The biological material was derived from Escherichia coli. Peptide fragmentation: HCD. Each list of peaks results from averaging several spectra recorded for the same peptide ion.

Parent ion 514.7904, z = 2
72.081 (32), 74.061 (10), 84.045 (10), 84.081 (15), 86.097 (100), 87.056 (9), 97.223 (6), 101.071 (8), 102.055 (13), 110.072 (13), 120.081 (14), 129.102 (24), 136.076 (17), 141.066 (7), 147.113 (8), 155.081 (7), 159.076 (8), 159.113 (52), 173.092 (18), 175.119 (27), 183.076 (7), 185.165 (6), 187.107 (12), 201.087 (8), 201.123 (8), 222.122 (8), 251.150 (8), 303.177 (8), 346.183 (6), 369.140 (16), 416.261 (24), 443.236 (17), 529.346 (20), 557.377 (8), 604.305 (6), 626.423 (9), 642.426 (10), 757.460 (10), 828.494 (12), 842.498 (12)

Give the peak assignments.
84.045 immonium E-H2O
86.097 immonium L/I
101.071 immonium Q
102.055 a1+
173.092 a2+
175.119 y1+
183.076 b2-H2O+
201.087 b2+
303.177 y2+
369.140 b4-H2O+
416.261 y3+
529.346 y4+
642.426 y5+
757.460 y6+
828.494 y7+

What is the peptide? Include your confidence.
EAADLLLQR
ID confidence: very strong